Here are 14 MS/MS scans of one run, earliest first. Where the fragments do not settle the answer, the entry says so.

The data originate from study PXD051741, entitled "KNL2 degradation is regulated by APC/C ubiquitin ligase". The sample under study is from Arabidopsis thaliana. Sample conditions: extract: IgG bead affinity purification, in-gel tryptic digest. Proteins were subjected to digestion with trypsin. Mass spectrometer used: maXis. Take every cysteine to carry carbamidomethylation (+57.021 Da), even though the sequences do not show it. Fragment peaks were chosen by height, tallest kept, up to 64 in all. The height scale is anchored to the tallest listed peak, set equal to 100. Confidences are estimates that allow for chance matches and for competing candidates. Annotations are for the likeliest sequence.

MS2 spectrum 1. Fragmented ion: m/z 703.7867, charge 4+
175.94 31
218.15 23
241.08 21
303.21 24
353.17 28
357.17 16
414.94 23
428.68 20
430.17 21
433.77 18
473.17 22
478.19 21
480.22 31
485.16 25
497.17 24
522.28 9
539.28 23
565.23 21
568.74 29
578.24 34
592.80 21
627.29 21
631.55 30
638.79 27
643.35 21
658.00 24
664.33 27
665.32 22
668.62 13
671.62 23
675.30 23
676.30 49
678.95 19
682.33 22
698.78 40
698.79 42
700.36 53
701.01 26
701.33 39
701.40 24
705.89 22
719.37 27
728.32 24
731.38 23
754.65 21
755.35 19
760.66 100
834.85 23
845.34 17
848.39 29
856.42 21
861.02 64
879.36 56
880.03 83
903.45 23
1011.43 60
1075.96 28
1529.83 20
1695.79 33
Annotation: 303.21 [y2], 480.22 [y8-H2O^2+], 719.37 [y6], 760.66 [y20^3+], 861.02 [y23^3+], 880.03 [y24^3+], 1011.43 [y18^2+], 1075.96 [y19^2+]
Matches:
1. SSGGDEEEGNVSDRGDEDEEEEASRK (prob. 0.90)
Chemical formula: C106H166N34O56
Residues the ladder does not order: G4-E6, G9-E20, E21-S24, R25-K26

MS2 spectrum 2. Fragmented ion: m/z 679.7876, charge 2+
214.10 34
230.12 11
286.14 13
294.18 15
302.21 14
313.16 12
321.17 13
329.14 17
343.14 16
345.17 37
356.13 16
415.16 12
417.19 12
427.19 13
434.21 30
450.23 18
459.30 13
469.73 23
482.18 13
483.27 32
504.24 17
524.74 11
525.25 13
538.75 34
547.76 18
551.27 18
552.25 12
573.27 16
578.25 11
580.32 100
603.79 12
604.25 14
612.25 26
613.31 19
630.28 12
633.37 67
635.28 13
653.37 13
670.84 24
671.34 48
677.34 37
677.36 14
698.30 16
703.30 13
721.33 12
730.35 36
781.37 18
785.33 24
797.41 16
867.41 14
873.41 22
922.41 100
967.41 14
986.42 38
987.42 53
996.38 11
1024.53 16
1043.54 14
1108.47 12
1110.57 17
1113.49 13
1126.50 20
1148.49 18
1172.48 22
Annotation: 321.17 [y3], 345.17 [a2], 551.27 [y5], 698.30 [y6], 721.33 [y7-CH4SO], 785.33 [y7], 922.41 [y9-CH4SO], 986.42 [y9], 1172.48 [y10]
Matches:
1. WWSNSM(+15.99)TESSK (prob. 0.90)
Chemical formula: C58H83N15O21S
Residues the ladder does not order: S3-N4, T7-E8, S9-K11

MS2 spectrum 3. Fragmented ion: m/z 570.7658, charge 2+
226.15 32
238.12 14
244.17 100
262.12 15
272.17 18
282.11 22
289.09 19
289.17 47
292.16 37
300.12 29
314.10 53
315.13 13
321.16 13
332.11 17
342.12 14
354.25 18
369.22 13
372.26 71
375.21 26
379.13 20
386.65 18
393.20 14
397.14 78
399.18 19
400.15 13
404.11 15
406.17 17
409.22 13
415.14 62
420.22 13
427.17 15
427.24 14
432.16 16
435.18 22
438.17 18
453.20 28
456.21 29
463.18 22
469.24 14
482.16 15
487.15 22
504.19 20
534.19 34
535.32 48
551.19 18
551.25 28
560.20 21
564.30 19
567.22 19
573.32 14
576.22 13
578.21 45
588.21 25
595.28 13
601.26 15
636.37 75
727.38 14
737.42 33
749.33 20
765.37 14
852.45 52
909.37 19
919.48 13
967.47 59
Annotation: 226.15 [y2-H2O], 244.17 [y2], 289.09 [b2], 354.25 [y3-H2O], 369.22 [y6^2+], 372.26 [y3], 404.11 [b3], 487.15 [b4-H2O], 535.32 [y4], 588.21 [b5-H2O], 636.37 [y5], 737.42 [y6], 852.45 [y7], 967.47 [y8]
Matches:
1. (+42.01)-MDDTTYKPK (prob. 0.99)
Chemical formula: C49H77N11O18S
Residues the ladder does not order: P8-K9

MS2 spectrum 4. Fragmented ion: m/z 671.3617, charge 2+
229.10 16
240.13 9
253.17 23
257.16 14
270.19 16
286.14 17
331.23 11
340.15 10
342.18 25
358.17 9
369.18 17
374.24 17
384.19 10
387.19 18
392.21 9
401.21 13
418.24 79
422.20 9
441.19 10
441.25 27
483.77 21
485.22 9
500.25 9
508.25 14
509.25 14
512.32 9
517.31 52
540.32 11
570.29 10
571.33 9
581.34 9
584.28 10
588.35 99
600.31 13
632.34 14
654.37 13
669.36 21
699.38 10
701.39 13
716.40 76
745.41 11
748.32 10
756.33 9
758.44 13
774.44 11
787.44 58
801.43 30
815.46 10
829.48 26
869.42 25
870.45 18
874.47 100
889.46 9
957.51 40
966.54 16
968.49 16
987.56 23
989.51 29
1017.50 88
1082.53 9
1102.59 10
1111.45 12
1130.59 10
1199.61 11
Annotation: 358.17 [b3-H2O], 374.24 [y3], 483.77 [y9^2+], 584.28 [b5], 756.33 [b7], 758.44 [y7], 829.48 [y8], 869.42 [b8], 966.54 [y9], 968.49 [b9], 1082.53 [b10]
Matches:
1. VFEHAGDLVNIK (prob. 0.90)
Chemical formula: C61H96N16O18
Residues the ladder does not order: V1-E3, G6-D7, I11-K12

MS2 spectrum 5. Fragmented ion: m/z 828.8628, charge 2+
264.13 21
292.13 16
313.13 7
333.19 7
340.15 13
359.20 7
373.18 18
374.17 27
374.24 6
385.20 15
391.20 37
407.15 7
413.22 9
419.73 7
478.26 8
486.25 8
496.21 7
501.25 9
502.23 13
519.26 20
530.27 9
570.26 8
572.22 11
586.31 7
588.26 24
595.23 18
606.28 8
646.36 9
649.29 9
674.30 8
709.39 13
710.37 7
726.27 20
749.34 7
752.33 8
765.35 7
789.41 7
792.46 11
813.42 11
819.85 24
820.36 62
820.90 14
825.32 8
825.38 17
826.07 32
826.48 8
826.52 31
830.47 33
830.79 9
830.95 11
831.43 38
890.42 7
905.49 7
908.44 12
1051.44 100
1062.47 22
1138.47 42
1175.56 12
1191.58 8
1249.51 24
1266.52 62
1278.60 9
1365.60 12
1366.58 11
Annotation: 264.13 [a2], 292.13 [b2], 373.18 [b3-H2O], 374.17 [b3-NH3], 391.20 [b3], 501.25 [b4-H2O], 502.23 [b4-NH3], 519.26 [b4], 588.26 [b5-H2O], 595.23 [y4], 606.28 [b5], 674.30 [y11-H2O^2+], 726.27 [y5], 819.85 [p-H2O^2+], 820.36 [p-NH3^2+], 1051.44 [y8], 1062.47 [b9], 1138.47 [y9], 1249.51 [y10-NH3], 1266.52 [y10], 1365.60 [y11]
Matches:
1. QYVQSPEVMEMCR (prob. 0.99)
Chemical formula: C68H109N19O23S3
Residues the ladder does not order: Q1-Y2, P6-V8, E10-R13

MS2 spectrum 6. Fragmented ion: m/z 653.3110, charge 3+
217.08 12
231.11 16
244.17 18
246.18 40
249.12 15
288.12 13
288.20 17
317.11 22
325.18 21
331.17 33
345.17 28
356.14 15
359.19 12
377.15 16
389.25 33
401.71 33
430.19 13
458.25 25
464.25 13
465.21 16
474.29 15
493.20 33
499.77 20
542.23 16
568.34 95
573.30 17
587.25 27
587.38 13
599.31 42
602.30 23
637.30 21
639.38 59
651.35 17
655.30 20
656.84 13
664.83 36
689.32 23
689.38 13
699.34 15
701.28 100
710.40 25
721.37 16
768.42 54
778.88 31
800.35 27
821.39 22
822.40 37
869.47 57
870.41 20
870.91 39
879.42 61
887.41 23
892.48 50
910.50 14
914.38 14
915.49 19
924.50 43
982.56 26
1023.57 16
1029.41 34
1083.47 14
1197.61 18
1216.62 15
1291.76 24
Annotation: 246.18 [y2], 288.12 [GTE internal], 317.11 [NSD internal], 474.29 [y4], 587.38 [y5], 599.31 [y11^2+], 664.83 [y12^2+], 721.37 [y13^2+], 778.88 [y14^2+], 822.40 [y15^2+], 870.91 [y16-NH3^2+], 879.42 [y16^2+], 892.48 [y8-H2O], 910.50 [y8], 1197.61 [y11]
Matches:
1. AENSDLMGTEHGEILDVK (prob. 0.99)
Chemical formula: C81H132N22O32S
Residues the ladder does not order: A1-E2, G8-E10, H11-E13, L15-D16, V17-K18
Likely interfering peptide: VAPEEHPVLLTEAPLNPK (3+, m/z 652.03): 244.17 [y2], 568.34 [y5], 639.38 [y6], 768.42 [y7], 869.47 [y8], 982.56 [y9], 1291.76 [y12]

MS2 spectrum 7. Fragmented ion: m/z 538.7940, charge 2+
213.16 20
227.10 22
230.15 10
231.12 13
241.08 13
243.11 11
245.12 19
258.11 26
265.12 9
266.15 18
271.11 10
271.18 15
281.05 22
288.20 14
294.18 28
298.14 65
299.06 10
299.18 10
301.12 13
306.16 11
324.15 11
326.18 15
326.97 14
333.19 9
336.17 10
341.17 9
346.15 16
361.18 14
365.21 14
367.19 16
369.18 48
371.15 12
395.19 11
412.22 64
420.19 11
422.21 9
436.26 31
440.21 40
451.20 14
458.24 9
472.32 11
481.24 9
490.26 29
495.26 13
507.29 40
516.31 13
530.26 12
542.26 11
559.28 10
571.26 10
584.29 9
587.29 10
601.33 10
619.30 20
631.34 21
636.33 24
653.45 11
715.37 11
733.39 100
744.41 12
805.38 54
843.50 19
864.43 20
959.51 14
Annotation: 213.16 [b2], 294.18 [y2], 298.14 [PEA internal], 365.21 [y3], 367.19 [y7^2+], 369.18 [PEAA internal], 436.26 [y4], 440.21 [PEAAA internal], 490.26 [y5-NH3], 507.29 [y5], 587.29 [PEAAAF internal], 619.30 [y6-NH3], 636.33 [y6], 715.37 [y7-H2O], 733.39 [y7], 864.43 [y8]
Matches:
1. VLMPEAAAFK (prob. 0.99)
Chemical formula: C50H81N11O13S
Residues the ladder does not order: V1-L2, F9-K10

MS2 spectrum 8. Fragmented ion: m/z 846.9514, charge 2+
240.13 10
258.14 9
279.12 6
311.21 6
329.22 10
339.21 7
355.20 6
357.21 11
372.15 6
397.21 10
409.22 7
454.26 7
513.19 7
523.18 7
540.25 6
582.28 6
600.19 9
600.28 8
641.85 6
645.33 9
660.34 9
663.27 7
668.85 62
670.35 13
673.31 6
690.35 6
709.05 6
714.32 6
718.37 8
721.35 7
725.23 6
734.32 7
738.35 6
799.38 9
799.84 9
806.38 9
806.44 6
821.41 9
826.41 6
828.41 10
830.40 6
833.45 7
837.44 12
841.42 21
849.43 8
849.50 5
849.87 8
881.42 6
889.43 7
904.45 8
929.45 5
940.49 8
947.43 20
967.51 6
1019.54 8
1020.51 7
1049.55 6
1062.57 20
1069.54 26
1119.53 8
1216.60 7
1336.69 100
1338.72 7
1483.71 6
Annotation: 240.13 [b3-H2O], 258.14 [b3], 329.22 [a4], 355.20 [GTVP internal], 357.21 [b4], 397.21 [PGIE internal], 409.22 [y3], 454.26 [b5], 660.34 [y12-NH3^2+], 668.85 [y12^2+], 841.42 [y7], 940.49 [y8], 1336.69 [y12]
Matches:
1. VGTVPGIEVGDIFFSR (prob. 0.90)
Chemical formula: C78H121N19O23
Residues the ladder does not order: V1-T3, G6-E8, G10-F13, F14-R16

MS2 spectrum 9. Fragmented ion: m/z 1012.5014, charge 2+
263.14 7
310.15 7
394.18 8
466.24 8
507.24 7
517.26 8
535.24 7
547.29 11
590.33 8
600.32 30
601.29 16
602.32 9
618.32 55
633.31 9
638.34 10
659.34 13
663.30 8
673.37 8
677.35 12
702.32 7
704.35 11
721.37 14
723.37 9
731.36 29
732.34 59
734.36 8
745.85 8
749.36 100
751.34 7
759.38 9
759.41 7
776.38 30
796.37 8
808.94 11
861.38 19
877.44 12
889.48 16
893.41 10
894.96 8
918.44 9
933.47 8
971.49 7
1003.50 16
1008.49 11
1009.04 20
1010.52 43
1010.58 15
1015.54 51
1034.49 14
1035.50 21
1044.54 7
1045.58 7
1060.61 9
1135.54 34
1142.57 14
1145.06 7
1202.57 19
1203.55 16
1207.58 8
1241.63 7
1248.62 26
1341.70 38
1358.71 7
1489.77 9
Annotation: 507.24 [a4], 535.24 [b4], 663.30 [b6], 776.38 [b7], 889.48 [b8], 1003.50 [p-H2O^2+], 1034.49 [y10], 1135.54 [y11], 1248.62 [y12], 1489.77 [y15]
Matches:
1. YEELAGLLTPFGEDGVSAR (prob. 0.90)
Chemical formula: C90H138N22O31
Residues the ladder does not order: Y1-L4, A5-G6, P10-R19

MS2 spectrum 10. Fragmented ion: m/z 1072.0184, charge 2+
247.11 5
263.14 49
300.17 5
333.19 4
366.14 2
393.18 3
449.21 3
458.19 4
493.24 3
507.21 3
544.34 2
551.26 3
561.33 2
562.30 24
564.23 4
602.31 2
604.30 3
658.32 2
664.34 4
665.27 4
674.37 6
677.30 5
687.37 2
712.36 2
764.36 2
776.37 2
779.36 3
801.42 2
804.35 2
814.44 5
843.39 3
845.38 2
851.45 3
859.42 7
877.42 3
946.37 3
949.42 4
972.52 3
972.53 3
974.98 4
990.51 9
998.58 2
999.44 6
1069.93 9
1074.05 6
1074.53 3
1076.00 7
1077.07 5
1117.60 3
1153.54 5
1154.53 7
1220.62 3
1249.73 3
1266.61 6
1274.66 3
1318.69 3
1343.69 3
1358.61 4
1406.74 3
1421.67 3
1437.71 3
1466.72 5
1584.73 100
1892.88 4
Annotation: 564.23 [b5], 604.30 [y5], 677.30 [b6], 859.42 [b8-H2O], 877.42 [b8], 990.51 [b9], 1153.54 [y10], 1266.61 [y11], 1466.72 [y13]
Matches:
1. AGCQFITVLGVDFMSENVR (prob. 0.90)
Chemical formula: C93H147N25O29S2
Residues the ladder does not order: A1-F5, T7-V8, G10-M14, S15-R19

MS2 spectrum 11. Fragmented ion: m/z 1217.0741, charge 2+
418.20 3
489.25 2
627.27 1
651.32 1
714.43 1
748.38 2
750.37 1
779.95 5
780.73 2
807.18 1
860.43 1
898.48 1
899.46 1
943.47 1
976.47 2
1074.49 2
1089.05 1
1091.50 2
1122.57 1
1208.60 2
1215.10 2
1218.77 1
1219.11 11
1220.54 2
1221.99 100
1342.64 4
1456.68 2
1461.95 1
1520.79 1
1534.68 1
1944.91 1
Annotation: 418.20 [y3], 489.25 [y4], 976.47 [b8], 1074.49 [y18^2+], 1091.50 [b9], 1342.64 [y11], 1944.91 [b16]
Matches:
1. WVYEGIIDDPYGEFFIAENR (prob. 0.90)
Chemical formula: C115H157N25O34
Residues the ladder does not order: W1-V2, Y3-D8, P10-I16, E18-R20

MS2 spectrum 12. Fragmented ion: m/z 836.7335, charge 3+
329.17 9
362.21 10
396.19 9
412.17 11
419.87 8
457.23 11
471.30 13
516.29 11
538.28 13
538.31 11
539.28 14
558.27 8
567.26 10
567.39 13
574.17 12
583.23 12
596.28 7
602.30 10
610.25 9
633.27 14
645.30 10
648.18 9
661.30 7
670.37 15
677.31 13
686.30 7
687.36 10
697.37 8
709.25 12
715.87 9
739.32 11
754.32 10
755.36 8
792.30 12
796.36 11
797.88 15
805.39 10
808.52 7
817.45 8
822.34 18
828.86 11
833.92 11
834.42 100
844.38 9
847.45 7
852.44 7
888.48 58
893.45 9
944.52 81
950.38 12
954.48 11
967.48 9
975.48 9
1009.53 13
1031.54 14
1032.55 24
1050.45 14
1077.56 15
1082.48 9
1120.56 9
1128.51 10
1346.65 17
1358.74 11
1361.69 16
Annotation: 709.25 [b6], 822.34 [b7], 847.45 [y7], 944.52 [y8], 950.38 [b8], 1031.54 [y9], 1346.65 [y12]
Matches:
1. GMCSCLIQVLDEASPVEVMELK (prob. 0.90)
Chemical formula: C105H178N26O36S4
Residues the ladder does not order: G1-L6, V9-L10, D11-A13, V16-K22

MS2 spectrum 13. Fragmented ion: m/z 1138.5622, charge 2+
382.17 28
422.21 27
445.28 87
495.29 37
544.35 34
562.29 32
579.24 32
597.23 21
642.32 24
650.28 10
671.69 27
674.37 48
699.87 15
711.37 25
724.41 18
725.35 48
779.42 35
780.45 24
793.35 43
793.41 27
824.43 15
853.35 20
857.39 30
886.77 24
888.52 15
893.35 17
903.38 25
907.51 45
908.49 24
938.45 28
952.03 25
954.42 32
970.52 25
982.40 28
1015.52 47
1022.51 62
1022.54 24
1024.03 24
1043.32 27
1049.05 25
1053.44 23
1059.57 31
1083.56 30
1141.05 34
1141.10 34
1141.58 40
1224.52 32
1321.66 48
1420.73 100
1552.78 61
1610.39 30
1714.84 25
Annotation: 445.28 [y4], 544.35 [y5], 562.29 [b5], 725.35 [b6], 1022.51 [y9], 1321.66 [y12], 1420.73 [y13], 1714.84 [y15]
Matches:
1. GYEVLYMVDAIDEYAVGQLK (prob. 0.90)
Chemical formula: C104H158N22O33S
Residues the ladder does not order: G1-L5, D9-I11, D12-A15, G17-K20

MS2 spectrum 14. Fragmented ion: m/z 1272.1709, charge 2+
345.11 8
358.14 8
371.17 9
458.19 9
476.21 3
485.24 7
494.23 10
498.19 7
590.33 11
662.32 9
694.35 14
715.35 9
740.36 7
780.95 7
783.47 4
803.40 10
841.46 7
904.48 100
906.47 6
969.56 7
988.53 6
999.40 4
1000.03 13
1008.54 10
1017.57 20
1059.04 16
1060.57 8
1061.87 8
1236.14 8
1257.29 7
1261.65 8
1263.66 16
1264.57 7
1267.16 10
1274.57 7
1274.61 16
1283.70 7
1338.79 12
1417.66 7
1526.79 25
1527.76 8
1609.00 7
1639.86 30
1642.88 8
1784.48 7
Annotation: 476.21 [y4-H2O], 494.23 [y4], 694.35 [y6], 904.48 [y8], 1017.57 [y9], 1059.04 [y19^2+], 1263.66 [p-NH3^2+], 1526.79 [b14], 1639.86 [b15]
Matches:
1. VVDIPNSMTVLDELLPISIEM(+15.99)AK (prob. 0.60)
2. other (prob. 0.40)